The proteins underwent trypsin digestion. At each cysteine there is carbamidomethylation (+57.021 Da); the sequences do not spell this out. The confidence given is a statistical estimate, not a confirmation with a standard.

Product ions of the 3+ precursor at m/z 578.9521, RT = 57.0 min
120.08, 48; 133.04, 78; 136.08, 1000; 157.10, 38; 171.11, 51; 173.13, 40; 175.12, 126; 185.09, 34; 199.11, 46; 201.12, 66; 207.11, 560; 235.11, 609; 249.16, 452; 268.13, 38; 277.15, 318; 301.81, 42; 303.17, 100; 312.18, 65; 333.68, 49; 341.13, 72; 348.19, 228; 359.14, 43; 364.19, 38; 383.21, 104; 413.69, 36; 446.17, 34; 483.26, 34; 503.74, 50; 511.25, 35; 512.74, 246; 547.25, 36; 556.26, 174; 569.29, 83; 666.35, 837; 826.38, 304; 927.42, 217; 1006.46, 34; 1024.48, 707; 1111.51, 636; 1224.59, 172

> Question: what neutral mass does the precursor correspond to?
In daltons, 1733.834, from (m/z − 1.00728) × 3.

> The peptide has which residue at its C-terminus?
Arginine, symbol R.

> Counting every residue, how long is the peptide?
14 residues in total.

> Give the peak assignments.
175.12 → y(1)
312.18 → y(2)
383.21 → y(3)
569.29 → y(4)
666.35 → y(5)
333.68 → y(5)^2+
826.38 → y(6)
413.69 → y(6)^2+
927.42 → y(7)
1024.48 → y(8)
512.74 → y(8)^2+
1111.51 → y(9)
556.26 → y(9)^2+
1224.59 → y(10)
235.11 → b(2)
348.19 → b(3)
511.25 → b(4)
1006.46 → y(8)-18
503.74 → y(8)-18^2+
547.25 → y(9)-18^2+
207.11 → a(2)
483.26 → a(4)
157.10 → int. SP-28
171.11 → int. PT-28
173.13 → int. IS-28
185.09 → int. SP
199.11 → int. PT
201.12 → int. IS
249.16 → int. LY-28
277.15 → int. LY
341.13 → int. PTC-18
359.14 → int. PTC
364.19 → int. YIS
446.17 → int. SPTC
133.04 → immonium C(cam)
136.08 → immonium Y

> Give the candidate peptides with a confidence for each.
YALYISPTCPWAHR (almost certain, 99%)